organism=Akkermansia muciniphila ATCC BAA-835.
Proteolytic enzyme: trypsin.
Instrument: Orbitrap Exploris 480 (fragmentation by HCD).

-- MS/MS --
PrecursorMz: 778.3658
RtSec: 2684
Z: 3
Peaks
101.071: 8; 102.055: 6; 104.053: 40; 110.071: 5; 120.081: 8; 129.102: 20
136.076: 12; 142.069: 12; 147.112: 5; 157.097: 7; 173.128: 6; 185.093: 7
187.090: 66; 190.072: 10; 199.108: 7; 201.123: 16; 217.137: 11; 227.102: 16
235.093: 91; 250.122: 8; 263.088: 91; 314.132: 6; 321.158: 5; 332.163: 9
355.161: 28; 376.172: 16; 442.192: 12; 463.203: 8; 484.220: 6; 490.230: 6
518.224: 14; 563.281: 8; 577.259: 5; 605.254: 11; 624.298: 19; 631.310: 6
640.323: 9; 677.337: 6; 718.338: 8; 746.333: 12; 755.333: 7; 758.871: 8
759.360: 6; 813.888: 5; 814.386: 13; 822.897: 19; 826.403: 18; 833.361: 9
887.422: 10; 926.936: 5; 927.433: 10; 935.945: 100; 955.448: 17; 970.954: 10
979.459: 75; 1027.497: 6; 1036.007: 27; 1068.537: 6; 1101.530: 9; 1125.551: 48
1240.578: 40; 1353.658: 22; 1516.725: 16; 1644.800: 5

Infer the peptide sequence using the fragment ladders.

The precursor m/z of 778.3658 at charge 3+ translates to a neutral mass of 2332.076 Da.

y series, read from the C-terminus, starting from water plus a proton (19.018):
y1 147.112: +128.094 = K
y2 250.122: +103.010 = C
y3 321.158: +71.036 = A
y4 484.220: +163.062 = Y
y5 640.323: +156.103 = R
y6 826.403: +186.080 = W
y7 955.448: +129.045 = E
y8 1068.537: +113.089 = L/I
y9 1125.551: +57.014 = G
y10 1240.578: +115.027 = D
y11 1353.658: +113.080 = L/I
y12 1516.725: +163.067 = Y
y13 1644.800: +128.075 = Q
Last y ion to whole peptide (MH+): 688.28 = unidentified residues

Beginning at a proton (1.007), read the b ions from the N-terminus:
b2 263.088: +262.081 = maybe D + F, or D + M(+15.99), or M + M; order not shown
b3 376.172: +113.084 = L/I
b4 463.203: +87.031 = S

Across the two ladders, b 463.203 to the complement of y 1644.800: 226.09 = maybe E + P; order not shown

So far the sequence reads (262.081 Da)LS(226.09 Da)QYLDGLEWRYACK, with masses in place of the unread parts. Each L may be isoleucine.

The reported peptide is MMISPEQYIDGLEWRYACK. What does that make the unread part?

The gap of 262.081 is MM, calculated 262.081.
The gap of 226.09 is PE, calculated 226.095.
Total: 2332.069 Da calculated, 2332.076 Da from the precursor.

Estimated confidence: firm
Fragment matches: imm(Q) at 101.071, imm(E) at 102.055, imm(M) at 104.053, y1-H2O at 129.102, imm(Y) at 136.076, y1 at 147.112, int. SP-CO at 157.097, int. IS-CO at 173.128, int. SP at 185.093, int. PE-CO at 199.108, int. IS at 201.123, int. PE at 227.102, a2 at 235.093, y2 at 250.122, b2 at 263.088, y3 at 321.158, int. MIS at 332.163, int. PEQ at 355.161, b3 at 376.172, int. SPEQ at 442.192, b4 at 463.203, y4 at 484.220, int. PEQY at 518.224, y9^2+ at 563.281, int. PEQYI at 631.310, y5 at 640.323, y11^2+ at 677.337, int. PEQYID at 746.333, y12^2+ at 758.871, y13-H2O^2+ at 813.888, y13-NH3^2+ at 814.386, y13^2+ at 822.897, y6 at 826.403, y14^2+ at 887.422, y15-H2O^2+ at 926.936, y15-NH3^2+ at 927.433, y15^2+ at 935.945, y7 at 955.448, y16-NH3^2+ at 970.954, y16^2+ at 979.459, y17-NH3^2+ at 1027.497, y17^2+ at 1036.007, y8 at 1068.537, y18^2+ at 1101.530, y9 at 1125.551, y10 at 1240.578, y11 at 1353.658, y12 at 1516.725, y13 at 1644.800